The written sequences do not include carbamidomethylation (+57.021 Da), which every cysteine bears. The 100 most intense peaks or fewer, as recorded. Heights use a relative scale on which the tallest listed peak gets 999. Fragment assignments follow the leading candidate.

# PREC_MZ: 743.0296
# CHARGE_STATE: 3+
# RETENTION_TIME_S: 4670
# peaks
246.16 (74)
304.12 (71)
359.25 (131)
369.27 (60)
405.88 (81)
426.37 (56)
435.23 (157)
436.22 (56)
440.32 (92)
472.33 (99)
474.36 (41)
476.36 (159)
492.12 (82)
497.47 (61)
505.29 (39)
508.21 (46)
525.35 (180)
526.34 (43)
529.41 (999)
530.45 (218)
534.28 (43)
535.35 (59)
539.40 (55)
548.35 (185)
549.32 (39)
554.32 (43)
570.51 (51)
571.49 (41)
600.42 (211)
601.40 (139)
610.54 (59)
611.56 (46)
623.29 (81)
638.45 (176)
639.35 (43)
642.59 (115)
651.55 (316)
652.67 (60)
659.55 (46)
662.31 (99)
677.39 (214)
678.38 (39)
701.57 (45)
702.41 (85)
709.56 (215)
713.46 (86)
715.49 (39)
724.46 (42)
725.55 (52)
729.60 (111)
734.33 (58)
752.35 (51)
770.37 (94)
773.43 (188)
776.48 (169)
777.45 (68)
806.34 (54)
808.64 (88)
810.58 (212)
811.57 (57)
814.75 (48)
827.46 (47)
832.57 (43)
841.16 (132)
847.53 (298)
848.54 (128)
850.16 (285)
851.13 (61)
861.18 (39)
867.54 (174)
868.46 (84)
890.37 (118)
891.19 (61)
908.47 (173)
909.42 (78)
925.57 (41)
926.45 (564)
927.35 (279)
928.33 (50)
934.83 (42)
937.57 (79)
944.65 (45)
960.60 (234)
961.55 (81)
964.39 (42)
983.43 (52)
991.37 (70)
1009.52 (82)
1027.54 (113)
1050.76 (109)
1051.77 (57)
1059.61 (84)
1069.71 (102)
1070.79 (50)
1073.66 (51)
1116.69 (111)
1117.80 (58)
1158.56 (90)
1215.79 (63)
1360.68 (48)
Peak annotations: 246.16: y2; 359.25: y3; 472.33: y4; 529.41: y5; 600.42: y6; 713.46: y7; 810.58: y8; 405.88: y8(2+); 867.54: y9; 492.12: y10(2+); 1069.71: y11; 535.35: y11(2+); 651.55: y13(2+); 729.60: y15(2+); 508.21: b5; 623.29: b6; 770.37: b7; 827.46: b8; 926.45: b9; 1158.56: b11; 1360.68: b13; 709.56: b14(2+); 850.16: b17(2+); 752.35: b7-H2O; 908.47: b9-H2O; 1009.52: b10-H2O; 530.45: y5 isotope; 811.57: y8 isotope; 868.46: y9 isotope; 909.42: b9-H2O isotope; 927.35: b9 isotope
Likeliest peptide: STFGDDFGVTMSDGPLAGLLAR [99%]
Modified residues: none; Calculated mass: 2226.0627 Da; Cleavages seen: 15 of 21; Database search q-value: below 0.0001; Source protein: Thiol peroxidase (tpx, U1GFK4); Stretches of unproven order: S1-D5, T10-M11, A21-R22

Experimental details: Source species: Cutibacterium granulosum DSM 20700. Protease: trypsin. Note that the data were acquired on Orbitrap Fusion Lumos with CID fragmentation. Fragment masses are of low resolution, good to about 0.5 m/z.